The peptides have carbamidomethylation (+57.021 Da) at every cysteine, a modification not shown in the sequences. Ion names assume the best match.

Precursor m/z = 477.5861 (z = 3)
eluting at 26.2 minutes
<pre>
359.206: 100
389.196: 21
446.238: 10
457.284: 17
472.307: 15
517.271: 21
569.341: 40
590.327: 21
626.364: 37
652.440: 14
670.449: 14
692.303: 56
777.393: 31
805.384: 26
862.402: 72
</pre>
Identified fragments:
359.206 → y_3
569.341 → y_5
626.364 → y_6
692.303 → b_6
777.393 → a_7
805.384 → b_7
862.402 → b_8
Interpretation: SFRDEGLGPIPSR, probability 0.90
PTMs: none
Calculated mass: 1429.7314 Da
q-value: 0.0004
Neutral mass: 1429.736 Da
Order not fixed by the main ion series: S1-G6, P9-I10, P11-R13

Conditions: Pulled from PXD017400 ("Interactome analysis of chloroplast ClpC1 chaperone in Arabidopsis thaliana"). The sample comes from Arabidopsis thaliana. Sample conditions: material: rosette leaf, StrepTactin affinity eluate. Enzyme used for proteolysis: trypsin. MS/MS acquired on Q Exactive.